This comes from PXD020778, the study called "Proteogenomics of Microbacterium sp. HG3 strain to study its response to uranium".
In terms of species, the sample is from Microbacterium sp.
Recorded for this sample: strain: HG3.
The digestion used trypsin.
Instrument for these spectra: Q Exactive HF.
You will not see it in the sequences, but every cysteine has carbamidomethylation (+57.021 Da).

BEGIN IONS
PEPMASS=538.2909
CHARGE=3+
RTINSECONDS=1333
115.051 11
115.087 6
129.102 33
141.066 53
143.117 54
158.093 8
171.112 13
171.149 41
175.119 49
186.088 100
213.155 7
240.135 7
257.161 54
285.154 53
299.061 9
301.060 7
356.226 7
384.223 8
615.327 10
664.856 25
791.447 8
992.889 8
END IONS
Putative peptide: GGAVVVSHDREFLAR
P(correct): 0.90
Monoisotopic mass: 1611.8481 Da | Mass error: +1.7 ppm | Backbone bonds with an ion: 6 of 14 | Precursor neutral mass: 1611.851 Da | Order not shown by the fragments: V6-D9, R10-A14
Fragment matches:
115.051  b2
143.117  AV-28 internal
158.093  a3
171.112  AV internal
175.119  y1
186.088  b3
257.161  a4
285.154  b4
356.226  a5
384.223  b5
615.327  y10(2+)
664.856  y11(2+)
791.447  y6